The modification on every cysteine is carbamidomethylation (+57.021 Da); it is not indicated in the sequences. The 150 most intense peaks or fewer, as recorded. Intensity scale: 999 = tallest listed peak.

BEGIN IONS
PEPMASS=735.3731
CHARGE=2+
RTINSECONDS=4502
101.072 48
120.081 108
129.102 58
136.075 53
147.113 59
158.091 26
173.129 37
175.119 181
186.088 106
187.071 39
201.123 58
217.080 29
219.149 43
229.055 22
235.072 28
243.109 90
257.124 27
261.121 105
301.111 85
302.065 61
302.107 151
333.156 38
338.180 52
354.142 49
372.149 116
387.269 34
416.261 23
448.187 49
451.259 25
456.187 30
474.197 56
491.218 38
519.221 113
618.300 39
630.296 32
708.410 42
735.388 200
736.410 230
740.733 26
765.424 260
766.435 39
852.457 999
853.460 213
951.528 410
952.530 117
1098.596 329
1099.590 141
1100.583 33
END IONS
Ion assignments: 175.119 y1, 338.180 y2, 451.259 y3, 708.410 y6, 765.424 y7, 852.457 y8, 951.528 y9, 1098.596 y10, 187.071 b2, 372.149 b4, 519.221 b5, 158.091 y1-NH3, 354.142 b4-H2O, 173.129 int. SI-CO, 186.088 int. GQ, 201.123 int. SI, 333.156 int. GQF, 101.072 immonium Q, 120.081 immonium F, 136.075 immonium Y, 853.460 y8 isotope, 952.530 y9 isotope
Peptide call: ADGQFVSGGSILYR [very high]
Modifications: none; Elemental formula: C65H100N18O21; Precursor error: +0.4 ppm; Matched intensity: 66%; Cleavages seen: 9 of 13; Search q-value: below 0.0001; Residues the ladder does not order: A1-D2, G3-Q4, G9-I11

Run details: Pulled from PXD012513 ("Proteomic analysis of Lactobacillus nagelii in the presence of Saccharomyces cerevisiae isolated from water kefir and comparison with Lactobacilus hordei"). Experimental condition: organism: Liquorilactobacillus hordei; strain: TMW 1.1822; material: whole culture cells; treatment: none (single culture); time: 10 hour; medium: water kefir medium. Proteins were cut into peptides with trypsin. Note that the data were acquired on Q Exactive HF with HCD fragmentation.